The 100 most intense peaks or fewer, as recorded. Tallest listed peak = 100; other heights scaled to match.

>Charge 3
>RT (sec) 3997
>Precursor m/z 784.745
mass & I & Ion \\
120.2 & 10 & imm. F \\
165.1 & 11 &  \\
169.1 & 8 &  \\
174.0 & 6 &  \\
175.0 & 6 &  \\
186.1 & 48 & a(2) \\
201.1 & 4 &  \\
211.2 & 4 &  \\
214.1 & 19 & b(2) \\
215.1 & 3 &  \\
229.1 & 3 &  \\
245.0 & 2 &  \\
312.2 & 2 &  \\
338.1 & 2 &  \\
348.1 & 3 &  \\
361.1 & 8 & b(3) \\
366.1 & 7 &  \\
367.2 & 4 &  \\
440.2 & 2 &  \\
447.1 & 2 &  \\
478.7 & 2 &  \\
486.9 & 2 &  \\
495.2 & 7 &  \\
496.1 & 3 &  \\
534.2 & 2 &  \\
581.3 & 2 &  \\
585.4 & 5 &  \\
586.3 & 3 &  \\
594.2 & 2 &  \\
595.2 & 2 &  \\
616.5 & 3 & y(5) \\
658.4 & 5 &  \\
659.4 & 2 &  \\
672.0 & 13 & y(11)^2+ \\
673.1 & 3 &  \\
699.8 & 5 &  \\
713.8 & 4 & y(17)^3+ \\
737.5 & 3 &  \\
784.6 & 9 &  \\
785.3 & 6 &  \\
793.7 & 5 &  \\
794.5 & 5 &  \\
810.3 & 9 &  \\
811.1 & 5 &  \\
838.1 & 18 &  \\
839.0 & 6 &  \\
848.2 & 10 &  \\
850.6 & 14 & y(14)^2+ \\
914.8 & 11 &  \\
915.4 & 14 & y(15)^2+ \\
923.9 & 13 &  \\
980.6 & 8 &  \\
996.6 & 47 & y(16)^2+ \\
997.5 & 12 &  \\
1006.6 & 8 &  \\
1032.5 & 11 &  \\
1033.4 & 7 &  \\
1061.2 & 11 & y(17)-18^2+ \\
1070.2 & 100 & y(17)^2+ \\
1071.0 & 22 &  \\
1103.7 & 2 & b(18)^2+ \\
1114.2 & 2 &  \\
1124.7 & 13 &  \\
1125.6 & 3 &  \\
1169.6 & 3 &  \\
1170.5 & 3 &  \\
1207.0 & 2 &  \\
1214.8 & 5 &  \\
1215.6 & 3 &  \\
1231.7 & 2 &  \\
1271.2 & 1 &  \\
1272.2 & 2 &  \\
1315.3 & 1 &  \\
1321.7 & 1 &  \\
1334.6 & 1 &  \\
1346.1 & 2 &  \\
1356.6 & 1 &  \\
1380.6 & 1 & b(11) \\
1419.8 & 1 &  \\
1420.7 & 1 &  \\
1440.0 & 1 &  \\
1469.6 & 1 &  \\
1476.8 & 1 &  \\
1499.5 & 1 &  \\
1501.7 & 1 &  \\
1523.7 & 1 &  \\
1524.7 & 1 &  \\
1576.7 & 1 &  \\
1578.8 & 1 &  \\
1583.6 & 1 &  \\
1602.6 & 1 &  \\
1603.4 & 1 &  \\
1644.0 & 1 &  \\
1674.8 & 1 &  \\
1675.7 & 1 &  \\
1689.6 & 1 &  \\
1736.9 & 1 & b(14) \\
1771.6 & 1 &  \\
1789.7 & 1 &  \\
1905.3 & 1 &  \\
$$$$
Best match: NVFYELEDVRDIQDRSIIK
Probability: 99%
Runners-up: nothing close
PTMs: none
Theoretical neutral mass: 2351.2121 Da
Share of listed intensity explained: 47%
Cleavages seen: 8 of 18
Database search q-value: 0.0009
Protein match: SRC kinase signaling inhibitor 1 (Srcin1, Q9QWI6)
Species: Mus musculus

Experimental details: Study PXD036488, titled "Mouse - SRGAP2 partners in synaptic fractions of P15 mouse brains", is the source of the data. Taxonomy: Mus musculus. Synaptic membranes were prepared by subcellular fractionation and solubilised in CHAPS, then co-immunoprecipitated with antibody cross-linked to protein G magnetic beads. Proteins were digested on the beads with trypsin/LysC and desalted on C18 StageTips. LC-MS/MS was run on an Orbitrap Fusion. Sample details: strain: Swiss; material: brain synaptic membrane fraction; time: postnatal day 15; extract: co-immunoprecipitation, on-bead tryptic digest. Protein digestion was performed with trypsin. Which instrument and fragmentation? Orbitrap Fusion and HCD. Fragments were measured at unit resolution, so match them within 0.5 m/z.